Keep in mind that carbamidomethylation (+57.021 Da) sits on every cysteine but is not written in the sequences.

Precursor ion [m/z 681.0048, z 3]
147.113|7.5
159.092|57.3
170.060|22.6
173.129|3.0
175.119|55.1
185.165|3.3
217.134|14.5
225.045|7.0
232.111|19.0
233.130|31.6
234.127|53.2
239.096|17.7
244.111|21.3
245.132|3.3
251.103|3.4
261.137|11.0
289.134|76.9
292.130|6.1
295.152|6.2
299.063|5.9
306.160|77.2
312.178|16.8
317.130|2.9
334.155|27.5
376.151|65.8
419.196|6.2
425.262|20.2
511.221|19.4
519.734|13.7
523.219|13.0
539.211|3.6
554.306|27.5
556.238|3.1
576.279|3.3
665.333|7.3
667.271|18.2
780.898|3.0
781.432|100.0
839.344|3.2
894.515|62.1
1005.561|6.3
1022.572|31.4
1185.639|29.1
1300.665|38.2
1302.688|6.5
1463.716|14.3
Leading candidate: WFFPYDYQIVQEIHR
How sure: 0.99
Calculated mass: 2039.9894 Da; Error: +1.6 ppm; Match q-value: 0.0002; Species: Arabidopsis thaliana
Labelled peaks:
y1: 175.119
y2: 312.178
y3: 425.262
y4: 554.306
y6: 781.432
y7: 894.515
y8: 1022.572
y9: 1185.639
y10: 1300.665
y11: 1463.716
y12^2+: 780.898
b2: 334.155
y2-17: 295.152
y5-17: 665.333
a2: 306.160
internal YQ: 292.130
internal PYD: 376.151
internal FPYD: 523.219
internal PYDY: 539.211
internal PYDYQ: 667.271
immonium W: 159.092

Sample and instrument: The biological material was derived from Arabidopsis thaliana. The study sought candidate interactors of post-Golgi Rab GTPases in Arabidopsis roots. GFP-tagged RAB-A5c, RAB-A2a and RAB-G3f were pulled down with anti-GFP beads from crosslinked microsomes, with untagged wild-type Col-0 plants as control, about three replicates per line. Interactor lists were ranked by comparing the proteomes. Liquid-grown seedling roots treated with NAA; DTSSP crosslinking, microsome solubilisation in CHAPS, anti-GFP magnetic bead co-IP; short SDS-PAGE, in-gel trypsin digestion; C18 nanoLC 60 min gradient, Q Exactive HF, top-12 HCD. Recorded for this sample: strain: Col-0; material: roots; treatment: naphthyl acetic acid; dose: 5 µM; time: 3 days after treatment (17 days growth); medium: 0.3x Murashige and Skoog, 1% sucrose, liquid; extract: anti-GFP co-immunoprecipitation of crosslinked microsomes. Cleaved with trypsin.